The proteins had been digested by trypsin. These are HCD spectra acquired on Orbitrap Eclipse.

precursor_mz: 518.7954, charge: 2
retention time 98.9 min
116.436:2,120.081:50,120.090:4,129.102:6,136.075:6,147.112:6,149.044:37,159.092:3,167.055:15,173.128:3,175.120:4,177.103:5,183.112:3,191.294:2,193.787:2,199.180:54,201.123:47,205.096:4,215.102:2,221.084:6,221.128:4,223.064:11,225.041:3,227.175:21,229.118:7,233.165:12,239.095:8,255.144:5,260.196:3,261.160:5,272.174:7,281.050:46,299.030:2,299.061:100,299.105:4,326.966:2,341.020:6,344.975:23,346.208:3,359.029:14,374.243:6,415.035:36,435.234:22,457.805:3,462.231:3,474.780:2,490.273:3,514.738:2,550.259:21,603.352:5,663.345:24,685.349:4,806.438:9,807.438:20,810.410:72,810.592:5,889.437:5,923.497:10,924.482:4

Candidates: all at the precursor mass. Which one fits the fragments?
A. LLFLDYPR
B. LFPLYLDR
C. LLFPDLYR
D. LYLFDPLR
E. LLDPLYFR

A, that is, LLFLDYPR.

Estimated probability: 99%
Fragment ions: imm(F) = 120.081; imm(Y) = 136.075; y1 = 175.120; a2 = 199.180; b2 = 227.175; y2-NH3 = 255.144; y2 = 272.174; b3 = 374.243; y3 = 435.234; y4 = 550.259; y5 = 663.345; y6 = 810.410; y7 = 923.497